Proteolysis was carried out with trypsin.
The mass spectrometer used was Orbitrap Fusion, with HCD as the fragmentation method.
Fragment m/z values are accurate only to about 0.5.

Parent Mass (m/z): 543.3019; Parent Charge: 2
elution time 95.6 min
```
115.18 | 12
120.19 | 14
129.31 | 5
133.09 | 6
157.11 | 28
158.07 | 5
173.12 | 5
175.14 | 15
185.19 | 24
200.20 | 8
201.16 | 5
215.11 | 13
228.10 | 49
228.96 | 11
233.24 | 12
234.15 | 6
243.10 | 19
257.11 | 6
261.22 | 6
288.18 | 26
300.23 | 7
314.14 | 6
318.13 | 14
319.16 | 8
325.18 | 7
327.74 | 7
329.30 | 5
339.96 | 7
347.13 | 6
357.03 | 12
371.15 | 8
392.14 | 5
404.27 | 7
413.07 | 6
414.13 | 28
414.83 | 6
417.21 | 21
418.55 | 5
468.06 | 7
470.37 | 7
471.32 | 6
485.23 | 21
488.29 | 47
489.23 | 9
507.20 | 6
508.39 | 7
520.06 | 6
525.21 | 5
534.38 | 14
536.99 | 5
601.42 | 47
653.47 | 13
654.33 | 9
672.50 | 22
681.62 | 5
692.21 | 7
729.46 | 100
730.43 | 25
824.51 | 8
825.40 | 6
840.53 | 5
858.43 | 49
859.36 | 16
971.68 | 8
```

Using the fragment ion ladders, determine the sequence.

A precursor at m/z 543.3019 with charge 2+ means a neutral mass of 1084.589 Da.

y series from the C-terminal end, starting value H2O + H+ (19.018):
y1 175.14: +156.12 = R
y2 288.18: +113.04 = L/I
y3 417.21: +129.03 = E
y4 488.29: +71.08 = A
y5 601.42: +113.13 = L/I
y6 672.50: +71.08 = A
y7 729.46: +56.96 = G
y8 858.43: +128.97 = E
y9 971.68: +113.25 = L/I
Delta (MH+ - last y): 113.92 = maybe N, or G + G

b ladder, starting at 1.007 for a proton, read from the N-terminus:
b(n) 115.18: +114.17 = maybe N, or G + G
b(n) 228.10: +112.92 = L/I
b(n) 357.03: +128.93 = E
b(n) 414.13: +57.10 = G
b(n) 485.23: +71.10 = A

Sequence with mass gaps: {114.17}LEGALAELR. Mass does not tell L from I, so L stands for either.

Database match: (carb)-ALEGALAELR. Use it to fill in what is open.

(carb)-A weighs 114.043, for the gap of 114.17.
Peptide mass: 1084.588 Da (calculated).

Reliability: strong
Peak identities:
- y7, 729.46
- y8, 858.43
- b2, 228.10
- y4, 488.29
- y5, 601.42
- b4, 414.13
- y1-18, 157.11
- y2, 288.18
- y7 iso1, 730.43
- y6, 672.50
- y3, 417.21
- b5, 485.23
- y8 iso1, 859.36
- y1, 175.14
- precursor-18(2+), 534.38
- b3, 357.03
- b1, 115.18
- y4 iso1, 489.23
- y9, 971.68
- a2, 200.20
- a3, 329.30
- y8-18, 840.53